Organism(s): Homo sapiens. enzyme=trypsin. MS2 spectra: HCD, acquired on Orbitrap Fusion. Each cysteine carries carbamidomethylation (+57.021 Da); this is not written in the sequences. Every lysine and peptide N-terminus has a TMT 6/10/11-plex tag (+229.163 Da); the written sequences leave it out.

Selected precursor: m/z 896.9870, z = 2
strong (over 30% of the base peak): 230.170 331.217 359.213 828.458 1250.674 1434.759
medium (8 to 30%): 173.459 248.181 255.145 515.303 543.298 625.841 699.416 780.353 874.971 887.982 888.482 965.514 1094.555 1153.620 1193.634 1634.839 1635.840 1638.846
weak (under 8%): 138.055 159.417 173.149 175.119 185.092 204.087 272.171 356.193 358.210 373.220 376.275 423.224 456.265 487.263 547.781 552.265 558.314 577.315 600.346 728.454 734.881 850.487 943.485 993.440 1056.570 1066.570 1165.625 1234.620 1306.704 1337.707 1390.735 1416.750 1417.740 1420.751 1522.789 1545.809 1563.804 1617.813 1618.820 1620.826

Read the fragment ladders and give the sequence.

The precursor ion (m/z 896.9870, charge 2+) has a neutral mass of 1791.959 Da.

y ions: C-terminus first, starting mass water plus a proton (19.018):
y1 175.119: +156.101 = R
y2 272.171: +97.052 = P
y3 373.220: +101.049 = T
y4 487.263: +114.043 = N
y5 600.346: +113.083 = L/I
y6 699.416: +99.070 = V
y7 828.458: +129.042 = E
y8 943.485: +115.027 = D
y9 1056.570: +113.085 = L/I
y10 1153.620: +97.050 = P
y11 1250.674: +97.054 = P
y12 1337.707: +87.033 = S
y13 1434.759: +97.052 = P
Step from the last y ion to MH+: 358.21 = E with the terminal +229.16

b series read N-terminus first; origin at a proton (1.007):
b1 359.213: +358.206 = E with the terminal +229.16
b2 456.265: +97.052 = P
b3 543.298: +87.033 = S
b? 850.487: +307.189 = a gap that this step does not resolve
b? 965.514: +115.027 = D
b? 1094.555: +129.041 = E
b? 1193.634: +99.079 = V
b? 1306.704: +113.070 = L/I
b? 1420.751: +114.047 = N
The last b ion falls 354.21 short of MH+ minus water, which corresponds to a gap that this step does not resolve

Peptide match EPSPPIDEVINTPR; calc. mass 1791.957 Da. These steps cannot tell L from I.

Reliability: 0.99
Ion assignments: 175.119 y1+ | 185.092 internal PS | 230.170 whole tag | 255.145 y2-NH3+ | 272.171 y2+ | 331.217 a1+ | 356.193 y3-NH3+ | 359.213 b1+ | 373.220 y3+ | 423.224 internal PPID | 456.265 b2+ | 487.263 y4+ | 515.303 a3+ | 543.298 b3+ | 552.265 internal PPIDE | 577.315 y10++ | 600.346 y5+ | 625.841 y11++ | 699.416 y6+ | 828.458 y7+ | 850.487 b6+ | 887.982 p-H2O++ | 888.482 p-H2O++ 13C | 943.485 y8+ | 965.514 b7+ | 1056.570 y9+ | 1094.555 b8+ | 1153.620 y10+ | 1165.625 a9+ | 1193.634 b9+ | 1250.674 y11+ | 1306.704 b10+ | 1337.707 y12+ | 1416.750 y13-H2O+ | 1417.740 y13-NH3+ | 1420.751 b11+ | 1434.759 y13+